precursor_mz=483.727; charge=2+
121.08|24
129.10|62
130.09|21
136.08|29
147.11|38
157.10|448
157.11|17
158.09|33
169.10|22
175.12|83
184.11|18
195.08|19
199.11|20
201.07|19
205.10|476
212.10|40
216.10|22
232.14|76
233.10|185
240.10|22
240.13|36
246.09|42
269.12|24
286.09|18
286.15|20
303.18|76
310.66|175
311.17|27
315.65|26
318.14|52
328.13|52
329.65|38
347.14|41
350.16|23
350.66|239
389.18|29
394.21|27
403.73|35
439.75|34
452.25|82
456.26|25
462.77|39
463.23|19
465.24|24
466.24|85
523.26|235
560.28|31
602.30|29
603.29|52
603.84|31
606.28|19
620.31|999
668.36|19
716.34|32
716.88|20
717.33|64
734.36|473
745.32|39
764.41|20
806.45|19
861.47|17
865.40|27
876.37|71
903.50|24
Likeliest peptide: TMNPGYAGR (0.99)
PTMs: none | Calculated mass: 965.4389 Da | Share of listed intensity explained: 65% | Bonds covered: 8 of 8 | Measured neutral mass: 965.439 Da
Peak assignments:
136.08: immonium Y
157.11: y1-H2O
158.09: y1-NH3
175.12: y1
184.11: int(NP-CO)
205.10: a2
212.10: int(NP)
232.14: y2
233.10: b2
246.09: int(MN)
269.12: int(NPG)
286.15: y3-NH3
303.18: y3
310.66: y6²⁺
318.14: int(PGY)
347.14: b3
389.18: int(PGYA)
466.24: y4
523.26: y5
603.29: y6-NH3
620.31: y6
717.33: y7-NH3
734.36: y7
865.40: y8

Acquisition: Biological source: Homo sapiens. Experimental condition: clinical group: histologically normal; time: adult; material: CD4+ T cells; extract: basic reversed-phase peptide fractionation; method: basic reversed-phase fractionation, LTQ Orbitrap Elite; fraction: 12. These are HCD spectra.